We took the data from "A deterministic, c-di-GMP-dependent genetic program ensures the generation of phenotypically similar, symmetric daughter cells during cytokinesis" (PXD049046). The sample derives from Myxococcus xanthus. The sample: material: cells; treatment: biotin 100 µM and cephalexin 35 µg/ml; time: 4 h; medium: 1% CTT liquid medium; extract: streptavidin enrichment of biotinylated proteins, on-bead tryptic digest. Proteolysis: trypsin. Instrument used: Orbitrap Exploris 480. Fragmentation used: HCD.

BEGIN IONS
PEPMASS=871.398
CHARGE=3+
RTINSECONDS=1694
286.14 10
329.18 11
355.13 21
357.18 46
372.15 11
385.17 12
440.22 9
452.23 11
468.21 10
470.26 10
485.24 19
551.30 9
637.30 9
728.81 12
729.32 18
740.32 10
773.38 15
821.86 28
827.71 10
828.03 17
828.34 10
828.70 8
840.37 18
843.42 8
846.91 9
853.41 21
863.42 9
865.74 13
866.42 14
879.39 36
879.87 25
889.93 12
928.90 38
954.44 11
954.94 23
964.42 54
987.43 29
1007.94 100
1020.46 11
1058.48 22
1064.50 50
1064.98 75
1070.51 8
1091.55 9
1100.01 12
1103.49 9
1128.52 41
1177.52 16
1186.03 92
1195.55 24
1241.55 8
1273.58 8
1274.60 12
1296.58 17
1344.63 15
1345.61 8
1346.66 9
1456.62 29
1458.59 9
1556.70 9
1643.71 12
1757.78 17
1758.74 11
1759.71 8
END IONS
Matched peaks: internal AVD at 286.14, a3 at 329.18, b3 at 357.18, internal QDGA at 372.15, y3 at 452.23, b5-17 at 468.21, b5 at 485.24, y4 at 551.30, y11^2+ at 728.81, y13^2+ at 821.86, y6 at 840.37, y14^2+ at 879.39, y15^2+ at 928.90, y16^2+ at 964.42, y7 at 987.43, y17^2+ at 1007.94, y8 at 1058.48, y18^2+ at 1064.50, y19^2+ at 1100.01, y20^2+ at 1128.52, y9-18 at 1177.52, y21^2+ at 1186.03, y9 at 1195.55, y22-17^2+ at 1241.55, y10 at 1296.58, y11 at 1456.62
Potential peptides:
1) LQDGALSAVDSVC(cam)THAFC(cam)EVNYR, 99%
Formula: C110H170N32O38S2
Intensity explained: 59%
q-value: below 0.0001
Protein match: Iron-sulfur cluster-binding protein, Rieske family (MXAN_7381, Q1CVT5)
Taxon: Myxococcus xanthus